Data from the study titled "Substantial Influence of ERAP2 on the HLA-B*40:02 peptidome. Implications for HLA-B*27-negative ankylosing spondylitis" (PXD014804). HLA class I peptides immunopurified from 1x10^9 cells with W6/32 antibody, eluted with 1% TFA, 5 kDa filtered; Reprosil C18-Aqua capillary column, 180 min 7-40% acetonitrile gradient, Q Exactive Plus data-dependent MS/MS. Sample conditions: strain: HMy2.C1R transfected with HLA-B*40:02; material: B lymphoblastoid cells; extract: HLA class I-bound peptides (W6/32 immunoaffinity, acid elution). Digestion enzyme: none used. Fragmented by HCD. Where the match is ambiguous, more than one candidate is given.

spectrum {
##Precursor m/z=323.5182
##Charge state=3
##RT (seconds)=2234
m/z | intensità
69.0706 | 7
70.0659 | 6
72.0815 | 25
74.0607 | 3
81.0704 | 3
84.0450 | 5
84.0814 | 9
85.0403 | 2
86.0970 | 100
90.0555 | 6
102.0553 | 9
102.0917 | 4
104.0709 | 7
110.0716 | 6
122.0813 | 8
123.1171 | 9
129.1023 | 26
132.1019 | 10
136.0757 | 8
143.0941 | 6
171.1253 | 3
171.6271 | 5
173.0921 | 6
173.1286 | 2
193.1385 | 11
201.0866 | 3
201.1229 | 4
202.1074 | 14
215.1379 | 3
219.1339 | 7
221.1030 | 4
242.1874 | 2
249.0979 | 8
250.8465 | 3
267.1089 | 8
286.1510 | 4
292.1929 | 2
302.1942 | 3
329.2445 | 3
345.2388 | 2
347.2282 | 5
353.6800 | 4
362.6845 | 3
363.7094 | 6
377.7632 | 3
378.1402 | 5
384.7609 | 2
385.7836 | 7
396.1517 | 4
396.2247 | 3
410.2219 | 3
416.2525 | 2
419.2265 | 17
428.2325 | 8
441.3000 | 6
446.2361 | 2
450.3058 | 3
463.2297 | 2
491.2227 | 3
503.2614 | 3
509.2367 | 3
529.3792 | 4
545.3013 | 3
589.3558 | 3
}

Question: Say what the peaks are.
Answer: 132.1019 (y_1); 219.1339 (y_2); 347.2282 (y_3); 589.3558 (y_5); 363.7094 (y_6^2); 428.2325 (y_7^2); 509.2367 (b_4); 419.2265 (b_7^2); 201.1229 (y_2-18); 491.2227 (b_4-18); 410.2219 (b_7-18^2); 215.1379 (a_2); 378.1402 (internal-EHE-18); 396.1517 (internal-EHE); 84.0450 (imm. E-18); 84.0814 (imm. K-17); 86.0970 (imm. L/I); 102.0553 (imm. E); 110.0716 (imm. H)

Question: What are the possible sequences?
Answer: {"IEHEIKSL": 0.98}

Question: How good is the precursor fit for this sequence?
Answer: Calc. m/z 323.5186, error -1.1 ppm.

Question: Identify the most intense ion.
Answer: That peak, m/z 86.0970, is imm. L/I: the immonium ion of leucine or isoleucine.